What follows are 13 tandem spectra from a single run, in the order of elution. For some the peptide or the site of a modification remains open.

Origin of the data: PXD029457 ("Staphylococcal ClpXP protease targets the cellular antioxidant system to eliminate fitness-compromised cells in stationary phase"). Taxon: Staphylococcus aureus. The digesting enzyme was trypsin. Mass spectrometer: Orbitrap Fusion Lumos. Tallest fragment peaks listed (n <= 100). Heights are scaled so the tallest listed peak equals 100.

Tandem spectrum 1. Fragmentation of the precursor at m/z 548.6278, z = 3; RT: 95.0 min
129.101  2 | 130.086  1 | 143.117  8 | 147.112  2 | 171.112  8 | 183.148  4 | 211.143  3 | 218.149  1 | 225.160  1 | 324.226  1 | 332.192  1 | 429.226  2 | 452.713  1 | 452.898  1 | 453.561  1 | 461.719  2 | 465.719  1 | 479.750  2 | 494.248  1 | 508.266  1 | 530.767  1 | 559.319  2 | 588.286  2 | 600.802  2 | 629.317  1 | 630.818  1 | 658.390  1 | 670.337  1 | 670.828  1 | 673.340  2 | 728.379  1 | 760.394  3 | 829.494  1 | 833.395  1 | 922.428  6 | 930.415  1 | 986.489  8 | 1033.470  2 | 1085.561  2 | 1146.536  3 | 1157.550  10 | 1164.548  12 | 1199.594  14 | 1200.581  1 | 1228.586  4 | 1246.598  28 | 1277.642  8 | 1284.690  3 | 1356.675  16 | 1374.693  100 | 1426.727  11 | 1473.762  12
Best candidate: GLVPIIEPEVNINAK and a calcium ion in place of two protons (+37.947 Da), position not fixed by the fragments - 0.90
Peak assignments: 129.101 [y1-H2O]; 130.086 [y1-NH3]; 143.117 [a2]; 147.112 [y1]; 171.112 [b2]; 183.148 [int(PI-CO)]; 211.143 [int(PI)]; 218.149 [y2]; 324.226 [int(PII)]; 332.192 [y3]; 452.713 [y8-H2O 2+]; 461.719 [y8 2+]; 559.319 [y5]; 630.818 [y11-NH3 2+]; 658.390 [y6]; 728.379 [y13-H2O 2+]; 922.428 [y8]; 986.489 [b9]; 1033.470 [y9-H2O]; 1085.561 [b10]; 1146.536 [y10-H2O]; 1164.548 [y10]; 1199.594 [b11]; 1277.642 [y11]; 1356.675 [y12-H2O]; 1374.693 [y12]; 1426.727 [b13]; 1473.762 [y13]

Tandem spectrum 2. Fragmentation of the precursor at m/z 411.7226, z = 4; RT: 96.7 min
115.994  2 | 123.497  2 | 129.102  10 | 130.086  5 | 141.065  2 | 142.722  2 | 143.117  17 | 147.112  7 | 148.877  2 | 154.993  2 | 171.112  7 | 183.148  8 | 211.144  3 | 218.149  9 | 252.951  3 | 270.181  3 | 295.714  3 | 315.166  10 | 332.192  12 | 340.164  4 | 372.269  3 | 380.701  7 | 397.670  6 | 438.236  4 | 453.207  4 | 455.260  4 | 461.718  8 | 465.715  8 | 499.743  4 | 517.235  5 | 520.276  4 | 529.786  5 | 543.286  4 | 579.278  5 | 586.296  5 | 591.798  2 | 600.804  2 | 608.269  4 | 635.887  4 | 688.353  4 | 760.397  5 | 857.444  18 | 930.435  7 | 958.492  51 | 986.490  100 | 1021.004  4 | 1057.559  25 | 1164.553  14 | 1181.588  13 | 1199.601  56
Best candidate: GLVPIIEPEVNINAK with a calcium ion in place of two protons (+37.947 Da) (unlocalised) - 0.90
Peak assignments: 129.102 [y1-H2O]; 130.086 [y1-NH3]; 143.117 [a2]; 147.112 [y1]; 171.112 [b2]; 183.148 [int(PI-CO)]; 211.144 [int(PI)]; 218.149 [y2]; 270.181 [b3]; 315.166 [y3-NH3]; 332.192 [y3]; 517.235 [y9-H2O 2+]; 760.397 [b7]; 857.444 [b8]; 958.492 [a9]; 986.490 [b9]; 1164.553 [y10]; 1181.588 [b11-H2O]; 1199.601 [b11]

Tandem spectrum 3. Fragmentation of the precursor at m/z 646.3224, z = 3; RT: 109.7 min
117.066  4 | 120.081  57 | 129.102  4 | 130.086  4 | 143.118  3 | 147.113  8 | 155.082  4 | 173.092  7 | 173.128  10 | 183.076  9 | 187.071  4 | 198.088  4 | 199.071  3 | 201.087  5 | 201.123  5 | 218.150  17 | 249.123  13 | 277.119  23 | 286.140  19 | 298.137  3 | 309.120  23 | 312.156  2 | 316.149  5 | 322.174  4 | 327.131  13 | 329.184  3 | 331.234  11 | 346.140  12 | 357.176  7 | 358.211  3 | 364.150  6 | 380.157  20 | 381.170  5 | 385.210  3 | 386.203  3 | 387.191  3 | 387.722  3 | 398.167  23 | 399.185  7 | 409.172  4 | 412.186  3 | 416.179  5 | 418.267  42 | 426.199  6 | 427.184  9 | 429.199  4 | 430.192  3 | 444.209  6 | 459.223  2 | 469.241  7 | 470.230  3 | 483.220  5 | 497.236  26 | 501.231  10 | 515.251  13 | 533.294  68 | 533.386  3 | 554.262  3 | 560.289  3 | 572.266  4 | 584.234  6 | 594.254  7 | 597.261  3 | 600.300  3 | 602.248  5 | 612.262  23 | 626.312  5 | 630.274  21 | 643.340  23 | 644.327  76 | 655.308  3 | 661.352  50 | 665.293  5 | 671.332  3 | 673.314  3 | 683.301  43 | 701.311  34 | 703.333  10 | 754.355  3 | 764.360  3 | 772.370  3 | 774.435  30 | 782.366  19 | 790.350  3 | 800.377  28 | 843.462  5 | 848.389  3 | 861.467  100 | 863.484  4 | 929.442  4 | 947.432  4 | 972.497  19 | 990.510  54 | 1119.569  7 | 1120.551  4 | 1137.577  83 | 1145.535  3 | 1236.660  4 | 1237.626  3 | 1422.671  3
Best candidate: EAGSAVDAVFESIQN[Deamidated]SLAK - 0.99
Explained intensity: 81%
Peak assignments: 120.081 [Imm-F]; 129.102 [y1-H2O]; 130.086 [y1-NH3]; 147.113 [y1]; 173.092 [a2]; 183.076 [b2-H2O]; 187.071 [int(DA)]; 201.087 [b2]; 201.123 [y2-NH3]; 218.150 [y2]; 249.123 [int(FE-CO)]; 277.119 [int(FE)]; 286.140 [int(AVD)]; 298.137 [int(N[Deamidated]SL-H2O)]; 316.149 [int(N[Deamidated]SL)]; 322.174 [y6-H2O 2+]; 327.131 [b4-H2O]; 329.184 [int(SIQ)]; 331.234 [y3]; 346.140 [int(FES-H2O)]; 357.176 [int(IQN[Deamidated])]; 364.150 [int(FES)]; 385.210 [int(VDAV)]; 387.722 [y7 2+]; 398.167 [b5-H2O]; 416.179 [b5]; 418.267 [y4]; 444.209 [int(SIQN[Deamidated])]; 497.236 [b6-H2O]; 515.251 [b6]; 533.294 [y5]; 560.289 [y10-H2O 2+]; 612.262 [b7-H2O]; 630.274 [b7]; 643.340 [y6-H2O]; 644.327 [y6-NH3]; 661.352 [y6]; 673.314 [a8]; 683.301 [b8-H2O]; 701.311 [b8]; 774.435 [y7]; 782.366 [b9-H2O]; 800.377 [b9]; 843.462 [y8-H2O]; 861.467 [y8]; 929.442 [b10-H2O]; 972.497 [y9-H2O]; 990.510 [y9]; 1119.569 [y10-H2O]; 1120.551 [y10-NH3]; 1137.577 [y10]

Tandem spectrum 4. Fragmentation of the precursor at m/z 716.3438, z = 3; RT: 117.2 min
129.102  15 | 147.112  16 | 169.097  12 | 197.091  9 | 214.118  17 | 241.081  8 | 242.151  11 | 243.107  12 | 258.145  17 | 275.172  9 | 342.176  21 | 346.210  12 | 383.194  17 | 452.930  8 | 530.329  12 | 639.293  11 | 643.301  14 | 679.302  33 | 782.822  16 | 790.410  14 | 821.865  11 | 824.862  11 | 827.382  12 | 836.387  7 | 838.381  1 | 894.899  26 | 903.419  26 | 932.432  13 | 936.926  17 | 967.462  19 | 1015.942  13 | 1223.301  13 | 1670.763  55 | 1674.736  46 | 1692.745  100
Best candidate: VNQIGTLTETFDAIEMAQK plus a potassium ion in place of a proton (+37.956 Da), site not determined - 0.40; or something unlisted - 0.60
Peak assignments: 129.102 [y1-H2O]; 147.112 [y1]; 197.091 [b2-NH3]; 214.118 [b2]; 242.151 [int(QI)]; 243.107 [int(NQ)]; 258.145 [y2-NH3]; 275.172 [y2]; 342.176 [b3]; 346.210 [y3]; 790.410 [y7]; 894.899 [y16-NH3 2+]; 903.419 [y16 2+]; 1670.763 [b15]; 1674.736 [y15-H2O]; 1692.745 [y15]

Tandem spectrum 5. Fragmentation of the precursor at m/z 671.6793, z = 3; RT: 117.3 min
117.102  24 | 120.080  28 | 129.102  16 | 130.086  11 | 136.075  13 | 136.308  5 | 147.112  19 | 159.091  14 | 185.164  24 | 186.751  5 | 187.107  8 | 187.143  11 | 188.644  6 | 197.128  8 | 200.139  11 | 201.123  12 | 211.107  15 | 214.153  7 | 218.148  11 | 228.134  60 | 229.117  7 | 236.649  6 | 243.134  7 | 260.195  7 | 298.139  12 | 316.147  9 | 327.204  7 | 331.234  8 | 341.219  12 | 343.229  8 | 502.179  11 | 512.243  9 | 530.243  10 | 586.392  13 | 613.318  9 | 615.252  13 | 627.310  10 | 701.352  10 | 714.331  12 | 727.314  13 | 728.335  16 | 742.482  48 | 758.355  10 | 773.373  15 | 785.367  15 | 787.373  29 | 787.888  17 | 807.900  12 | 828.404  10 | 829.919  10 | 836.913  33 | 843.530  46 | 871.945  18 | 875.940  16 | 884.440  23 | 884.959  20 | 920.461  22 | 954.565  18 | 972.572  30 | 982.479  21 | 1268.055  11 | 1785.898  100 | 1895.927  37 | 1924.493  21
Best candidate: VQLVGDDLFVTNTEILAK with a calcium ion in place of two protons (+37.947 Da); the site is not settled - 0.40; or something unlisted - 0.60
Peak assignments: 120.080 [Imm-F]; 129.102 [y1-H2O]; 130.086 [y1-NH3]; 147.112 [y1]; 200.139 [a2]; 201.123 [y2-NH3]; 211.107 [b2-NH3]; 214.153 [y4-NH3 2+]; 218.148 [y2]; 228.134 [b2]; 331.234 [y3]; 341.219 [b3]; 701.352 [y12 2+]; 787.373 [y14 2+]; 828.404 [y15-NH3 2+]; 836.913 [y15 2+]; 884.440 [y16-H2O 2+]; 1785.898 [y16]; 1895.927 [y17-H2O]

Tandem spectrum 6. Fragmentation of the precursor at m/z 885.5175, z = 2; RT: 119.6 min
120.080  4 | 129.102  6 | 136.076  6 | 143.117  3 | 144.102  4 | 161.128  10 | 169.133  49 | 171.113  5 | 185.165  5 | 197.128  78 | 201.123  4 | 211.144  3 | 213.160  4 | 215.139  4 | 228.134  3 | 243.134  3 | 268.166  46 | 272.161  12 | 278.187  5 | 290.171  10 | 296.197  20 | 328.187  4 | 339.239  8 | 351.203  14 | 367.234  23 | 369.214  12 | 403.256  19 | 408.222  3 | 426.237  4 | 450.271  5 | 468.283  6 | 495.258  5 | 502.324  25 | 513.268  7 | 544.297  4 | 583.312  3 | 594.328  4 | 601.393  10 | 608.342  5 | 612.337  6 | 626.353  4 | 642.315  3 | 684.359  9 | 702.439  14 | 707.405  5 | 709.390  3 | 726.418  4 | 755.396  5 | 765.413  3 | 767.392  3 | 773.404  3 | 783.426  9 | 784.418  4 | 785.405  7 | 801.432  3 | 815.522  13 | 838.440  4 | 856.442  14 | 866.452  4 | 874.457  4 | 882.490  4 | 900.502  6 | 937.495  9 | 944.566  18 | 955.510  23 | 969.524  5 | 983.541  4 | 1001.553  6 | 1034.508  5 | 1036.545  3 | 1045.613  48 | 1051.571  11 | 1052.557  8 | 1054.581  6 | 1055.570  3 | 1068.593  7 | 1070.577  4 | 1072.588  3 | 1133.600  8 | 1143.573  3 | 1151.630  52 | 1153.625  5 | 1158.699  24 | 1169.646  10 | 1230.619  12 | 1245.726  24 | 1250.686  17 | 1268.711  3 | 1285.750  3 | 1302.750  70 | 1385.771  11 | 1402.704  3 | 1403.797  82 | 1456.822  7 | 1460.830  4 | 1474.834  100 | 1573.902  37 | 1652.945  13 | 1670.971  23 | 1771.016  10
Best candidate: VPVATGSLTELTVVLEK[Methyl] - 0.50; or VPVATGSLTELTVVLE[Methyl]K - 0.40
Localization is not certain.
Peak assignments (best match): 143.117 [y1-H2O]; 144.102 [y1-NH3]; 161.128 [y1]; 169.133 [a2]; 171.113 [int(VA)]; 185.165 [int(VL-CO)]; 197.128 [b2]; 201.123 [int(SL)]; 213.160 [int(VL)]; 215.139 [int(LT)]; 243.134 [int(EL)]; 268.166 [int(PVA)]; 272.161 [y2-H2O]; 278.187 [b3-H2O]; 290.171 [y2]; 296.197 [b3]; 339.239 [a4]; 367.234 [b4]; 369.214 [int(PVAT)]; 403.256 [y3]; 426.237 [int(PVATG)]; 450.271 [b5-H2O]; 468.283 [b5]; 502.324 [y4]; 513.268 [int(PVATGS)]; 594.328 [b7-H2O]; 601.393 [y5]; 612.337 [b7]; 702.439 [y6]; 707.405 [b8-H2O]; 815.522 [y7]; 937.495 [b10-H2O]; 944.566 [y8]; 955.510 [b10]; 1045.613 [y9]; 1068.593 [b11]; 1151.630 [b12-H2O]; 1158.699 [y10]; 1169.646 [b12]; 1245.726 [y11]; 1268.711 [b13]; 1302.750 [y12]; 1403.797 [y13]; 1456.822 [y14-H2O]; 1474.834 [y14]; 1573.902 [y15]; 1652.945 [y16-H2O]; 1670.971 [y16]

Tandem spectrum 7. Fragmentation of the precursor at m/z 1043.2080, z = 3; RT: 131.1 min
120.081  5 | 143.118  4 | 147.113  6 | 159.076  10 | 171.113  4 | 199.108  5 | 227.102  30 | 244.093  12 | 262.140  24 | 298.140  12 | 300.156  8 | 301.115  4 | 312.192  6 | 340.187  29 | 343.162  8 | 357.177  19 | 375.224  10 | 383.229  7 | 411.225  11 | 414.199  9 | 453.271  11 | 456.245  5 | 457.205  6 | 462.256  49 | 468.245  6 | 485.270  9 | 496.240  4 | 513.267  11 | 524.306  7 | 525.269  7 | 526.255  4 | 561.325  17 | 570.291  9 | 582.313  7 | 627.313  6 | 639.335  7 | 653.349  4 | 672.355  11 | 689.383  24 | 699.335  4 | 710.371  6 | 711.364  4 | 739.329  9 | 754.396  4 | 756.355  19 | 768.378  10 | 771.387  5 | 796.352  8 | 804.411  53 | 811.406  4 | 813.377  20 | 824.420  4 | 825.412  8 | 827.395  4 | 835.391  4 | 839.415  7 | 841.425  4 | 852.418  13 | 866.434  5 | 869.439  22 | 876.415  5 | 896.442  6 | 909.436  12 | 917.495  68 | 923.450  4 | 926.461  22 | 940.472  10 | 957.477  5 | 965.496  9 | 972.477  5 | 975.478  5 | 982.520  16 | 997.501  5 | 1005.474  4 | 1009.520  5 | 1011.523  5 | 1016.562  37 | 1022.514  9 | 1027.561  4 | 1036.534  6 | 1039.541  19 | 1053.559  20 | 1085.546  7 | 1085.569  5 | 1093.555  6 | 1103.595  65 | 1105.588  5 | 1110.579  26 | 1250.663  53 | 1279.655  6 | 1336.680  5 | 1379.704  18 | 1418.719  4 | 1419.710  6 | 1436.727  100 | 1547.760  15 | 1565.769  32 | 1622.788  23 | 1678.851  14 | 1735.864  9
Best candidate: AVENVNE[Carbamidomethyl]IIAPEIIEGEFSVLDQVSIDK - 0.65; or something unlisted - 0.35
Peak assignments: 120.081 [Imm-F]; 143.118 [a2]; 147.113 [y1]; 171.113 [b2]; 199.108 [int(PE-CO)]; 227.102 [int(PE)]; 244.093 [int(EN)]; 262.140 [y2]; 298.140 [int(APE)]; 300.156 [b3]; 301.115 [int(NE[Carbamidomethyl])]; 340.187 [int(PEI)]; 343.162 [int(VEN)]; 357.177 [int(LDQ)]; 375.224 [y3]; 411.225 [int(IAPE)]; 414.199 [b4]; 453.271 [int(PEII)]; 456.245 [int(VLDQ)]; 457.205 [int(ENVN)]; 462.256 [y4]; 485.270 [a5]; 496.240 [b5-NH3]; 513.267 [b5]; 561.325 [y5]; 582.313 [int(PEIIE)]; 627.313 [b6]; 639.335 [int(PEIIEG)]; 672.355 [y6-NH3]; 689.383 [y6]; 796.352 [b7-NH3]; 804.411 [y7]; 813.377 [b7]; 909.436 [b8-NH3]; 917.495 [y8]; 926.461 [b8]; 1009.520 [y18 2+]; 1016.562 [y9]; 1022.514 [b9-NH3]; 1036.534 [y19-NH3 2+]; 1039.541 [b9]; 1093.555 [b10-NH3]; 1103.595 [y10]; 1110.579 [b10]; 1250.663 [y11]; 1336.680 [b12]; 1379.704 [y12]; 1418.719 [y13-H2O]; 1419.710 [y13-NH3]; 1436.727 [y13]; 1547.760 [y14-H2O]; 1565.769 [y14]; 1678.851 [y15]

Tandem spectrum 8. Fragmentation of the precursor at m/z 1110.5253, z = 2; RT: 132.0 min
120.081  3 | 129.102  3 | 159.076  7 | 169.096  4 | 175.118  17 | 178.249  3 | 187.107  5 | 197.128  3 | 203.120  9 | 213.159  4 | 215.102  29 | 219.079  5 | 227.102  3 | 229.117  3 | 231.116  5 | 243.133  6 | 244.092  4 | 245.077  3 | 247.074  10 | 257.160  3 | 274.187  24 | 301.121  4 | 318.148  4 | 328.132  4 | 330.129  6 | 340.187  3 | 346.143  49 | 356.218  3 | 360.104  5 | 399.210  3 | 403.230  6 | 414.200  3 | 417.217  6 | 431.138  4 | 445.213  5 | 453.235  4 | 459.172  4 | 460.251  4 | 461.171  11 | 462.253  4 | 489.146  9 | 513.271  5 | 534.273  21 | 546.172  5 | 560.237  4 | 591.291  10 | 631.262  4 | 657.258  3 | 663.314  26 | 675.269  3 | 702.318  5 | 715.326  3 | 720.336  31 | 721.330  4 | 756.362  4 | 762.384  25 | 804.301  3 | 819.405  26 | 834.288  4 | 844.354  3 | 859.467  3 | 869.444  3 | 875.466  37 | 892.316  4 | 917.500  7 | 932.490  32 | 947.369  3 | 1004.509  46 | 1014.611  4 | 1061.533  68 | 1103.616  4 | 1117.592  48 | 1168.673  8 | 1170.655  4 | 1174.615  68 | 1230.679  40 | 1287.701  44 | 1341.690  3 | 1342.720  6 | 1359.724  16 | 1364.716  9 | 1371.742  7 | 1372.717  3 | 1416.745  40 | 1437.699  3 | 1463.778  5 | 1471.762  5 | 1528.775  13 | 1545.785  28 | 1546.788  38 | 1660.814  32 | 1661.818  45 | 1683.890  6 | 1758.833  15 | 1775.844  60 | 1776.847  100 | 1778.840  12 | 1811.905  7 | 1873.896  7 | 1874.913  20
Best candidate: VDMVDDEELLELVE[Carbamidomethyl]MEVR - 0.30; or VDMVDDEELLE[Carbamidomethyl]LVEMEVR - 0.15; or VDMVDDEE[Carbamidomethyl]LLELVEMEVR - 0.10; or VDMVDDEELLELVEME[Carbamidomethyl]VR - 0.05; or something unlisted - 0.40
Localization is not certain.
Peak assignments (best match): 175.118 [y1]; 187.107 [a2]; 203.120 [int(MV-CO)]; 213.159 [int(LV)]; 215.102 [b2]; 219.079 [int(DM-CO)]; 229.117 [int(EV)]; 231.116 [int(MV)]; 243.133 [int(EL)]; 245.077 [int(DE)]; 247.074 [int(DM)]; 257.160 [y2-NH3]; 274.187 [y2]; 318.148 [a3]; 328.132 [b3-H2O]; 330.129 [int(VDD)]; 346.143 [b3]; 356.218 [int(ELL)]; 360.104 [int(DDE)]; 403.230 [y3]; 417.217 [a4]; 445.213 [b4]; 459.172 [int(VDDE)]; 461.171 [int(DMVD)]; 489.146 [int(DDEE)]; 534.273 [y4]; 560.237 [b5]; 657.258 [b6-H2O]; 675.269 [b6]; 720.336 [y5]; 819.405 [y6]; 932.490 [y7]; 1061.533 [y8]; 1174.615 [y9]; 1287.701 [y10]; 1416.745 [y11]; 1545.785 [y12]; 1546.788 [y12 isotope]; 1660.814 [y13]; 1661.818 [y13 isotope]; 1775.844 [y14]; 1776.847 [y14 isotope]; 1874.913 [y15]

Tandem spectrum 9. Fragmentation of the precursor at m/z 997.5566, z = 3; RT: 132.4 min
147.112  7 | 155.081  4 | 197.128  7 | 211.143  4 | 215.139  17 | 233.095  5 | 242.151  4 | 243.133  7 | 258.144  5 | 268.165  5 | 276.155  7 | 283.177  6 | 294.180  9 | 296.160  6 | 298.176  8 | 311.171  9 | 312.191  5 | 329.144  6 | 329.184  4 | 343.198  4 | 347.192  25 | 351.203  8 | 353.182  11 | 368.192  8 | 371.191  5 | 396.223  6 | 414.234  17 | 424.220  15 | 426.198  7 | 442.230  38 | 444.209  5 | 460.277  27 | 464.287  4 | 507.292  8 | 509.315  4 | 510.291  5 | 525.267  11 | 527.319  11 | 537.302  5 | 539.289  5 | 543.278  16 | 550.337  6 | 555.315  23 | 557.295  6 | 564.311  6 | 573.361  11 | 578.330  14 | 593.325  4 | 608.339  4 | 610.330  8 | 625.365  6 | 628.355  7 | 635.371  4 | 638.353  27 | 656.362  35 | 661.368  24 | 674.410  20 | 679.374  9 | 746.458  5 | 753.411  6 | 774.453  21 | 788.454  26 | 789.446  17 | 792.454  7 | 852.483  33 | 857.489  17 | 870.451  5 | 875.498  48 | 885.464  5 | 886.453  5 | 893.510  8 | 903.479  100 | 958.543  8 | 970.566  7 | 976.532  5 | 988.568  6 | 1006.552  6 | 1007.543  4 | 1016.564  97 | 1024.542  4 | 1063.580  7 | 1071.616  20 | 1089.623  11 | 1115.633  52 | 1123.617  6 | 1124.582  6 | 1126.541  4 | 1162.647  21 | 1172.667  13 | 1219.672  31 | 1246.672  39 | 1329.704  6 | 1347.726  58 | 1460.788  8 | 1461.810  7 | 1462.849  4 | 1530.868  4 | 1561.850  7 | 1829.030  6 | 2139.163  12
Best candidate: EIAGAITPVPGGVGPLTITMVLN[Deamidated]NTLLAEK - 0.70; or EIAGAITPVPGGVGPLTITMVLNN[Deamidated]TLLAEK - 0.25
Localization is not certain.
Peak assignments (best match): 147.112 [y1]; 155.081 [int(PG)]; 197.128 [int(PV)]; 211.143 [int(PL)]; 215.139 [a2]; 233.095 [int(TM)]; 242.151 [int(IAG)]; 243.133 [b2]; 258.144 [y2-H2O]; 268.165 [int(GPL)]; 276.155 [y2]; 294.180 [int(PVP)]; 296.160 [b3-H2O]; 298.176 [int(TPV)]; 311.171 [int(VPGG)]; 312.191 [int(ITP)]; 329.184 [y3-H2O]; 343.198 [a4]; 347.192 [y3]; 351.203 [int(PVPG)]; 353.182 [b4-H2O]; 368.192 [int(PGGVG)]; 371.191 [b4]; 414.234 [a5]; 424.220 [b5-H2O]; 442.230 [b5]; 444.209 [int(LN[Deamidated]NT)]; 460.277 [y4]; 507.292 [int(PVPGGV)]; 527.319 [a6]; 537.302 [b6-H2O]; 555.315 [b6]; 573.361 [y5]; 638.353 [b7-H2O]; 656.362 [b7]; 674.410 [y6]; 753.411 [b8]; 788.454 [y7]; 852.483 [b9]; 885.464 [y8-H2O]; 886.453 [y8-NH3]; 903.479 [y8]; 1006.552 [b11]; 1016.564 [y9]; 1063.580 [b12]; 1115.633 [y10]; 1162.647 [b13]; 1219.672 [b14]; 1246.672 [y11]; 1329.704 [y12-H2O]; 1347.726 [y12]; 1530.868 [b17]; 1561.850 [y14]; 2139.163 [y21]

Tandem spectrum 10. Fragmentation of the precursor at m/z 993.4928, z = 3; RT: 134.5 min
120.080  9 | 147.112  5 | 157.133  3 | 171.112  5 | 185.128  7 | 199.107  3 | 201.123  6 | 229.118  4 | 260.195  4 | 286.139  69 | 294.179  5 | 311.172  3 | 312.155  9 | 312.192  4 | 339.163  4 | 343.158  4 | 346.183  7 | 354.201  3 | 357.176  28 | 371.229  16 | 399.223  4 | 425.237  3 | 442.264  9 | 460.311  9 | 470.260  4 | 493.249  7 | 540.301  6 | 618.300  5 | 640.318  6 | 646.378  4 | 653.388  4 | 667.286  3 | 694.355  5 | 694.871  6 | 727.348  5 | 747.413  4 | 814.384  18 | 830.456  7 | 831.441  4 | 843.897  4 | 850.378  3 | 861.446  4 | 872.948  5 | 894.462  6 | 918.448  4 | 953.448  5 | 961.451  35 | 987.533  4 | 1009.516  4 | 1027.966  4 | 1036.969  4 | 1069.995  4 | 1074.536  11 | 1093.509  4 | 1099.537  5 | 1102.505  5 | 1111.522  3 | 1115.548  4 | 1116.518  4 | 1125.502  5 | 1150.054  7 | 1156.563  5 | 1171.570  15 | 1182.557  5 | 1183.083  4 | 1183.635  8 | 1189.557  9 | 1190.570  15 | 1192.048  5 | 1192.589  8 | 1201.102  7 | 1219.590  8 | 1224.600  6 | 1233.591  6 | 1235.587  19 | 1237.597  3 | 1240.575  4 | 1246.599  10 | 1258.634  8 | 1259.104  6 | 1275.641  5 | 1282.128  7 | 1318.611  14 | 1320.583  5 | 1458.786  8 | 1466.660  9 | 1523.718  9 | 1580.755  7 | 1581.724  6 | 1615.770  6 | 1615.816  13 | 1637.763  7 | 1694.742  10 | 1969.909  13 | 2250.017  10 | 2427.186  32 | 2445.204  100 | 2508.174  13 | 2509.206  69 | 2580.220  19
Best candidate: LGDLAPTLLDLLNVEQPEDM[Oxidation]TGESLIK and a calcium ion in place of two protons (+37.947 Da), position not fixed by the fragments - 0.90
Peak assignments: 147.112 [y1]; 171.112 [b2]; 260.195 [y2]; 286.139 [b3]; 294.179 [int(PTL-H2O)]; 312.192 [int(PTL)]; 357.176 [int(GDLA)]; 371.229 [a4]; 399.223 [b4]; 442.264 [a5]; 460.311 [y4]; 470.260 [b5]; 540.301 [int(PTLLD)]; 618.300 [y11 2+]; 646.378 [y6]; 653.388 [int(PTLLDL)]; 747.413 [y7]; 830.456 [y8-CH4SO]; 894.462 [y8]; 1074.536 [y10-CH4SO]; 1235.587 [y11]; 1246.599 [y22-NH3 2+]; 1282.128 [y23-NH3 2+]; 1615.816 [b15]; 1969.909 [y17]; 2445.204 [y22-CH4SO]; 2509.206 [y22]; 2580.220 [y23]

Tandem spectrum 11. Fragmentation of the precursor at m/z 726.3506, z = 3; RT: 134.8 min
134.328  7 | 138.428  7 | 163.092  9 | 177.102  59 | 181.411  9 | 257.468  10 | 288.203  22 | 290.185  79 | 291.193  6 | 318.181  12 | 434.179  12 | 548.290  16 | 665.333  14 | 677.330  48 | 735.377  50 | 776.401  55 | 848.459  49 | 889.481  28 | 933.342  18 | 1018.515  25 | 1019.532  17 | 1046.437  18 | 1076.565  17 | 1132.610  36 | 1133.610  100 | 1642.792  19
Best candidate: VDMVDDEELLELVEMEVR[Methyl] - 0.35; or VDMVDDEELLELVEME[Methyl]VR - 0.05; or something unlisted - 0.60
Localization is not certain.
Peak assignments (best match): 288.203 [y2]; 548.290 [y4]; 677.330 [y5]; 776.401 [y6]; 889.481 [y7]; 933.342 [b8]; 1018.515 [y8]; 1046.437 [b9]

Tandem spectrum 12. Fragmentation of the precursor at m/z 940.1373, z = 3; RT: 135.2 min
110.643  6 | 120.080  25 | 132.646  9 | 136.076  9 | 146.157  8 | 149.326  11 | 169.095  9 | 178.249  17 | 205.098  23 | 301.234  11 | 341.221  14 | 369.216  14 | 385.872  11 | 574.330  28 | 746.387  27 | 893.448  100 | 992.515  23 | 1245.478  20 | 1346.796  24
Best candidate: GFVPASLISTDFIEDFSVFD[Carbamidomethyl]GQTIR - 0.40; or something unlisted - 0.60
Peak assignments: 120.080 [Imm-F]; 205.098 [b2]; 369.216 [int(PASL)]; 574.330 [y5]; 746.387 [y6]; 893.448 [y7]; 992.515 [y8]

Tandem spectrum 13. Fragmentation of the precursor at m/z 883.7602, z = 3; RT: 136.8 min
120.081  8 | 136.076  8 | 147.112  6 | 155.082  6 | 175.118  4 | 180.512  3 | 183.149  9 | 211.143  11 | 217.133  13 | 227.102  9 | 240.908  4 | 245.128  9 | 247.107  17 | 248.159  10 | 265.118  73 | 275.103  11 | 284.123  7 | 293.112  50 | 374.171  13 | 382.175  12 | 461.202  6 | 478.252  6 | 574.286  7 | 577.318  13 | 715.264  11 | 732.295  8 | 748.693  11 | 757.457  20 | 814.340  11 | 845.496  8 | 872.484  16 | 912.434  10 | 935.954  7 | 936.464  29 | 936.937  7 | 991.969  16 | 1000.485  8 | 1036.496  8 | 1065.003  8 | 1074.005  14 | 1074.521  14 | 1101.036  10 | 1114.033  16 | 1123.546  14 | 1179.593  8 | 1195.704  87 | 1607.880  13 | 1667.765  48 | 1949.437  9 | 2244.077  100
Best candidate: EYLPFESLILDLNQPFDVTETK, carrying a calcium ion in place of two protons (+37.947 Da) at an undetermined site - 0.40; or something unlisted - 0.60
Peak assignments: 120.081 [Imm-F]; 136.076 [Imm-Y]; 147.112 [y1]; 183.149 [int(LP-CO)]; 211.143 [int(LP)]; 217.133 [int(PF-CO)]; 245.128 [int(PF)]; 248.159 [y2]; 265.118 [a2]; 275.103 [b2-H2O]; 293.112 [b2]; 374.171 [int(PFE)]; 461.202 [int(PFES)]; 478.252 [y4]; 574.286 [int(PFESL)]; 577.318 [y5]; 748.693 [y19 3+]; 935.954 [y16 2+]; 936.464 [y8]; 991.969 [y17-NH3 2+]; 1000.485 [y17 2+]; 1065.003 [y18-H2O 2+]; 1074.005 [y18 2+]; 1114.033 [y19-NH3 2+]; 2244.077 [y19]